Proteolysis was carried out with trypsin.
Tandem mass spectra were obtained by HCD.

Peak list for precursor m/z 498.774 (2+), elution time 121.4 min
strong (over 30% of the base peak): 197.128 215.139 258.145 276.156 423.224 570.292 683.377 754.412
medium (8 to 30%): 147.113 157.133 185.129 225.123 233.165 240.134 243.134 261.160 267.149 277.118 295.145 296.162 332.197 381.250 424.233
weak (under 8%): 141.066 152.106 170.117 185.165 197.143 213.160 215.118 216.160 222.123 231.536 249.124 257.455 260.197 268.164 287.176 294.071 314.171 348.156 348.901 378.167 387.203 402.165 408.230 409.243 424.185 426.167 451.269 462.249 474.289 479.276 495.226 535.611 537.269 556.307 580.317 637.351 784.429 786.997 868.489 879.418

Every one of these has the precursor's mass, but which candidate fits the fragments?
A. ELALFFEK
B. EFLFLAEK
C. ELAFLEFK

Candidate A. Count of matched b and y ions: 8 for A, 4 for B and 6 for C.

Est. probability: 99%
Fragment matches:
ion	m/z
y1	147.113
int(LA-28)	157.133
int(LA)	185.129
a2	215.139
b2-18	225.123
int(LF-28)	233.165
b2	243.134
int(FE-28)	249.124
y2-18	258.145
int(LF)	261.160
int(FF-28)	267.149
y2	276.156
int(FE)	277.118
int(FF)	295.145
b3-18	296.162
b3	314.171
int(ALF)	332.197
int(LFF)	408.230
b4-18	409.243
y3	423.224
int(FFE)	424.185
int(LFFE)	537.269
y4	570.292
y5	683.377
y6	754.412